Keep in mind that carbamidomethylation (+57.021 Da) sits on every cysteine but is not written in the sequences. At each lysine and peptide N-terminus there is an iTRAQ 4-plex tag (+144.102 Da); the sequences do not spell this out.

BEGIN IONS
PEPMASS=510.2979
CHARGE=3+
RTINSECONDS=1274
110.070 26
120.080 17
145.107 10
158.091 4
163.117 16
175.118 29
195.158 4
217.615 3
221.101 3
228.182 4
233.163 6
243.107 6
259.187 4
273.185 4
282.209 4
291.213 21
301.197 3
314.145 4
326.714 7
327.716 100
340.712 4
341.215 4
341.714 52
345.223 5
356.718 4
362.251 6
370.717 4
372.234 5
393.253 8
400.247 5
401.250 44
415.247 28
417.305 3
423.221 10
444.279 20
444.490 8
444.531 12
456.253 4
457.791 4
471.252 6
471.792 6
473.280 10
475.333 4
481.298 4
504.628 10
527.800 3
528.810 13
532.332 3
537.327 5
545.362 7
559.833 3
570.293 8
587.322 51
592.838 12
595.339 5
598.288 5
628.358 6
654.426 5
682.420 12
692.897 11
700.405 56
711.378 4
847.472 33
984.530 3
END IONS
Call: KQHFINQAVR (0.99)
Mass error: -10.4 ppm
Backbone bonds with an ion: 9 of 9
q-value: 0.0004
Neutral mass: 1527.872 Da
Peak assignments: 175.118 -> y1, 345.223 -> y3, 473.280 -> y4, 587.322 -> y5, 700.405 -> y6, 847.472 -> y7, 984.530 -> y8, 417.305 -> b1, 545.362 -> b2, 273.185 -> b2++, 682.420 -> b3, 341.714 -> b3++, 415.247 -> b4++, 471.792 -> b5++, 528.810 -> b6++, 592.838 -> b7++, 628.358 -> b8++, 158.091 -> y1-NH3, 456.253 -> y4-NH3, 570.293 -> y5-NH3, 654.426 -> a3, 504.628 -> precursor-NH3+++, 243.107 -> int. NQ, 314.145 -> int. NQA, 110.070 -> imm(H), 120.080 -> imm(F), 145.107 -> whole tag

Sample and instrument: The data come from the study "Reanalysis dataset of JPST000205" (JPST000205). Biological source: Homo sapiens. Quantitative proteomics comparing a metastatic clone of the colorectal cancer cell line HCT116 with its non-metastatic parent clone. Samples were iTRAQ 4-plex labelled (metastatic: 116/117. Protein digestion was performed with trypsin. The instrument in this experiment was LTQ Orbitrap Velos.